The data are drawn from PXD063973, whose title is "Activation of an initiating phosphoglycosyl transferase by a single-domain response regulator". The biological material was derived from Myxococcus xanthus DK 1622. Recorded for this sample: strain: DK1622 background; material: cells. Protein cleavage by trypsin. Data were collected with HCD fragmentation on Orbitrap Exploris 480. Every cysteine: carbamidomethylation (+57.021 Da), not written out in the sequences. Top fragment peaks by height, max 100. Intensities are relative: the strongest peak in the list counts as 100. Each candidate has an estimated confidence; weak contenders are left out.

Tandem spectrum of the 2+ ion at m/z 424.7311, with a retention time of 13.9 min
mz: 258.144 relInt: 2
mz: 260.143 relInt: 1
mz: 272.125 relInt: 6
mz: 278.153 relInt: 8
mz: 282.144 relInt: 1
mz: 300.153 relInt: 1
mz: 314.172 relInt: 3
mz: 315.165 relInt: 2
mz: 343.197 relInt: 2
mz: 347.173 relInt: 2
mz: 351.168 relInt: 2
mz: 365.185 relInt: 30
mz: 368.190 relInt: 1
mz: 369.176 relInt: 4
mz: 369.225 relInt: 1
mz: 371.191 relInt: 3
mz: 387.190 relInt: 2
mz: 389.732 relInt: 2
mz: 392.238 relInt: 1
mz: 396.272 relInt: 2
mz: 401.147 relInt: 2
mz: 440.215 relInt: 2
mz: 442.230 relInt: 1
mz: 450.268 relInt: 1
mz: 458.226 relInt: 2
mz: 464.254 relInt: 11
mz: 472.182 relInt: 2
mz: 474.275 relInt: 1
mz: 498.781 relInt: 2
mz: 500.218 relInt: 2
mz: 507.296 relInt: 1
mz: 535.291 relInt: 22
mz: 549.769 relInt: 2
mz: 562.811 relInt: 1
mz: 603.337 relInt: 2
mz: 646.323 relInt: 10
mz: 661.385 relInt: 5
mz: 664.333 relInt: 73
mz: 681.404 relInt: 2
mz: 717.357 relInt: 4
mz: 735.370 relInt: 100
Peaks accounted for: 278.153 = y2 +MK, 365.185 = y3 +S, 464.254 = y4 +V, 535.291 = y5 +A, 664.333 = y6 +E, 735.370 = y7 +A, 368.190 = y7²⁺, 314.172 = b3 +IAE, 260.143 = y2-H2O, 347.173 = y3-H2O, 646.323 = y6-H2O, 717.357 = y7-H2O, 258.144 = int(AVS), 272.125 = int(AEA), 282.144 = int(EAV-H2O), 300.153 = int(EAV), 371.191 = int(AEAV), 387.190 = int(EAVS)
Proposed peptide: IAEAVSMK
Certainty: 0.99
Mods: none
Chemical formula: C36H65N9O12S
Theoretical neutral mass: 847.4473 Da
Error: +0.4 ppm
Bond coverage: 6 of 7
From protein: Uncharacterized protein (MXAN_7390, Q1CVS6)
Taxon: Myxococcus xanthus
Neutral mass: 847.448 Da
Stretches of unproven order: M7-K8